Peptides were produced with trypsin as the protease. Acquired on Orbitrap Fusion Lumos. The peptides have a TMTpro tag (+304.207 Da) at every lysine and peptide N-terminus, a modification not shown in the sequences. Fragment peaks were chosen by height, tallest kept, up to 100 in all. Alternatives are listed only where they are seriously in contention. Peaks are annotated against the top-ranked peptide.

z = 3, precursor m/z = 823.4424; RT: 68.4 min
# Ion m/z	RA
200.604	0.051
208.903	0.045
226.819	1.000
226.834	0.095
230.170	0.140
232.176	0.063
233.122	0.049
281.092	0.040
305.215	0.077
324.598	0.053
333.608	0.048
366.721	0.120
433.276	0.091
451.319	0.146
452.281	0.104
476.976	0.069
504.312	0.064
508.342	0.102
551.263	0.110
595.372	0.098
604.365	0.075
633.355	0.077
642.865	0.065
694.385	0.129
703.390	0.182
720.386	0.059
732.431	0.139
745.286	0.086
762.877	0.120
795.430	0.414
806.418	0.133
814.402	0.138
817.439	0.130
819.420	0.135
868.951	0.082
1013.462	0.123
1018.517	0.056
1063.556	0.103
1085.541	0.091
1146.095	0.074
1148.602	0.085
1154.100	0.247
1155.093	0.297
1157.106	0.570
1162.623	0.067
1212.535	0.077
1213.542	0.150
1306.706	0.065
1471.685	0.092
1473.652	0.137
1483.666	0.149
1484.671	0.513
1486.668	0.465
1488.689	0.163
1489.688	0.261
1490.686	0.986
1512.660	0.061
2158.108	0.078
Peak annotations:
305.215 → whole tag
366.721 → y4++
451.319 → y1+
508.342 → y2+
595.372 → y3+
604.365 → b3+
694.385 → y10-H2O++
703.390 → y10++
732.431 → y4+
817.439 → y12++
1063.556 → b8+
1162.623 → b9+
1306.706 → y9+
Match: GIEGSSLDVPENIVHSGK, carrying a sodium ion in place of a proton (+21.982 Da) at an undetermined site
Posterior probability: 0.40
Alternatives: something else - 0.60
Observed mass: 2467.305 Da